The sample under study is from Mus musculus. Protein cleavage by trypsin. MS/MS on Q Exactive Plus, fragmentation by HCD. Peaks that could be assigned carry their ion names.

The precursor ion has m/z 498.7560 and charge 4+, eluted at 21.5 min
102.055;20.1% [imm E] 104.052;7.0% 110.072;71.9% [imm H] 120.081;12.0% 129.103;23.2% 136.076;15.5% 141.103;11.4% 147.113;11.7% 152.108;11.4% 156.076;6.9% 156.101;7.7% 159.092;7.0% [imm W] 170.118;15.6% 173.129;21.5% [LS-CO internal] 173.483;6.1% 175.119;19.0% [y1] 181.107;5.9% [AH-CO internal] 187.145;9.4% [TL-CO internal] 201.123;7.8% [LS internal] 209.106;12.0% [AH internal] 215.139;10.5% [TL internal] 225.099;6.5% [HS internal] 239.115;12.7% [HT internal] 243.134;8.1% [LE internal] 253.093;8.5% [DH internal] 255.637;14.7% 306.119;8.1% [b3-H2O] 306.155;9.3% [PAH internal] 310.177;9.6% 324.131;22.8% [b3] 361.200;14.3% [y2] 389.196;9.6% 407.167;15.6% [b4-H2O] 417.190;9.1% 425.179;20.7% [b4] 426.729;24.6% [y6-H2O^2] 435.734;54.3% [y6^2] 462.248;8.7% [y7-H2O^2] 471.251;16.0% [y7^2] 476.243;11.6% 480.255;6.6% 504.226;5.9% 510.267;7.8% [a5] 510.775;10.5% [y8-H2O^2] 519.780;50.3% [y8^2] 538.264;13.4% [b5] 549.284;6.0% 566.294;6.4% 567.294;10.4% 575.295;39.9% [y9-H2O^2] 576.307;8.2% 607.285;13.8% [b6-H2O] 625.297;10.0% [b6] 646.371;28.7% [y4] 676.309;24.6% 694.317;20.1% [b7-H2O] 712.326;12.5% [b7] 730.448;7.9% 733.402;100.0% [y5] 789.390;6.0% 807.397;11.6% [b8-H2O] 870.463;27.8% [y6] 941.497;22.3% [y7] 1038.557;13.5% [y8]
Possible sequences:
- ADHTLSSLEPAHSAK[hydroxyisobutyryl]WR (prob. 90%)
Molecular formula: C87H134N26O28; Calculated monoisotopic mass: 1990.9861 Da; Precursor error: +4.4 ppm; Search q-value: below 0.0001; Protein: BRO1 domain-containing protein BROX (Brox, Q8K2Q7); Location: 223-239; Order not fixed by the main ion series: A1-H3, L8-E9, A14-K15